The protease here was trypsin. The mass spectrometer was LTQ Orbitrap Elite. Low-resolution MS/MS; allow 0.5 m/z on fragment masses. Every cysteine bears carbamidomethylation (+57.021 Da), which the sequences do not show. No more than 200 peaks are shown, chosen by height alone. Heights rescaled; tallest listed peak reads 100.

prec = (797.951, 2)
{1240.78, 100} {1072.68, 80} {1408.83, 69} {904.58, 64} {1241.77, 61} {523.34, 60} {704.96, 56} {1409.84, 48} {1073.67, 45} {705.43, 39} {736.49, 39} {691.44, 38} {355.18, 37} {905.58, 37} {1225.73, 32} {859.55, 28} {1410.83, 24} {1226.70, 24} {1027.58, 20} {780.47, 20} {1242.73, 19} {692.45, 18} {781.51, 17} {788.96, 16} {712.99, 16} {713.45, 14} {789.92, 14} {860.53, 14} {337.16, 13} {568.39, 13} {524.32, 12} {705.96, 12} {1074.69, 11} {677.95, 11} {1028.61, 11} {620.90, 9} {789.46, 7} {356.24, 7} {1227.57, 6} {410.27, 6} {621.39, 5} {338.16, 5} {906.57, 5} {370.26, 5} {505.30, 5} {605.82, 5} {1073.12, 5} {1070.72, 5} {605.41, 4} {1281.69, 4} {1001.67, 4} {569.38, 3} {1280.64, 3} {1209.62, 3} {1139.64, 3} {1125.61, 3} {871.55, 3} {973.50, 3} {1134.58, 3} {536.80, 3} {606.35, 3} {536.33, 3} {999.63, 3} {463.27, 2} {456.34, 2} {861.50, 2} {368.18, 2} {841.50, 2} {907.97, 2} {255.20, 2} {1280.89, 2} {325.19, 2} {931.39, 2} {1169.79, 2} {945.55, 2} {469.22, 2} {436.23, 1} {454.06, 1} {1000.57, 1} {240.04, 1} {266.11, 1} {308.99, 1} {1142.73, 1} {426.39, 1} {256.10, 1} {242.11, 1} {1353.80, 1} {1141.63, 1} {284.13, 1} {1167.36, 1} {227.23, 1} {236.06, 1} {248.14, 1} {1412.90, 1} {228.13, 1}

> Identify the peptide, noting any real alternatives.
VAAKPTPAPAPAPAPAPA
Estimated confidence: confident, 99%

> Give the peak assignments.
ion	m/z
y4-H2O	337.16
y4	355.18
y4 M+1	356.24
b4	370.26
y6-H2O	505.30
y6	523.34
y6 M+1	524.32
b6	568.39
b6 M+1	569.38
b14²⁺	620.90
y8	691.44
y8 M+1	692.45
b16²⁺	704.96
y16²⁺	712.99
b8	736.49
prec-H2O²⁺	788.96
y10-H2O	841.50
y10	859.55
y10 M+1	860.53
b10	904.58
b10 M+1	905.58
b11	1001.67
y12	1027.58
y12 M+1	1028.61
b12	1072.68
y14	1225.73
y14 M+1	1226.70
b14	1240.78
b14 M+1	1241.77
b16	1408.83
b16 M+1	1409.84

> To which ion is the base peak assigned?
Assignment for m/z 1240.78: b14, i.e. the first 14 residues (VAAKPTPAPAPAPA), charge 1+.

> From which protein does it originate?
OmpA-like domain-containing protein (BAE30_09820, A0A1E7YU63), residues 67 to 84.